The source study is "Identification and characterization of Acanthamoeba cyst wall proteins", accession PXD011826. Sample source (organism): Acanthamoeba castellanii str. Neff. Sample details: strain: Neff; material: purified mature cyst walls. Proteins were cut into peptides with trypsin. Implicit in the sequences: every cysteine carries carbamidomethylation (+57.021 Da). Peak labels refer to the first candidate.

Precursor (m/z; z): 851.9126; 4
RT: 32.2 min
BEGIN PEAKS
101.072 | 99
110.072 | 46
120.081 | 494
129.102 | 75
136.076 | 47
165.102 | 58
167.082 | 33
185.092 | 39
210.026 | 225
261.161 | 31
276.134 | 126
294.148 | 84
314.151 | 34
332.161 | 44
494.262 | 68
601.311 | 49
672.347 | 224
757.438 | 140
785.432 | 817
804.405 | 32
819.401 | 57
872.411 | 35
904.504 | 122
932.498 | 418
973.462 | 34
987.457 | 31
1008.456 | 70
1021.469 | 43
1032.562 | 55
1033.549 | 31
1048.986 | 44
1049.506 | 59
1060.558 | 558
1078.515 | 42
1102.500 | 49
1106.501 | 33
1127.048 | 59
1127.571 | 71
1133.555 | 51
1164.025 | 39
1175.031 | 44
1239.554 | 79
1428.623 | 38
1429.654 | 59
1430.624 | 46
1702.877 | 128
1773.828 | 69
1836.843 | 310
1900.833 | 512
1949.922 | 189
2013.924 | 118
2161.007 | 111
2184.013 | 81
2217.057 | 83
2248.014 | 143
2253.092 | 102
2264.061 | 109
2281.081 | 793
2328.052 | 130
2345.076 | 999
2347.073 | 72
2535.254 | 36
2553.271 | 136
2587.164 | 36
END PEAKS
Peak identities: 2345.076: y21, 785.432: b7, 2281.081: y21-CH4SO, 1060.558: b9, 1900.833: y17, 120.081: immonium F, 932.498: b8, 1836.843: y17-CH4SO, 672.347: b6, 1949.922: y18-CH4SO, 2248.014: y20, 757.438: a7, 2328.052: y21-NH3, 276.134: internal FQ, 904.504: a8, 2013.924: y18, 2161.007: y19, 101.072: immonium Q, 294.148: y2, 2184.013: y20-CH4SO, 1239.554: y10, 129.102: y1-H2O, 494.262: y4, 1032.562: a9, 601.311: b5, 1102.500: y9, 136.076: immonium Y, 110.072: immonium H, 332.161: internal PSF, 1164.025: y21-H2O(2+), 185.092: internal PS, 872.411: y7, 973.462: y8, 314.151: internal PSF-H2O, 167.082: internal PS-H2O, 261.161: internal LF
Possible identities:
* FRAPEALFQPSFLGM(ox)ESAGIHETTYNSIM(ox)K 99%
Precursor mass error: -0.1 ppm
Share of listed intensity explained: 79%
Backbone bonds with an ion: 15 of 29
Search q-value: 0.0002
Measured neutral mass: 3403.621 Da
Order taken from the database: F1-E5, G14-I20, T24-N26, S27-I28, M29-K30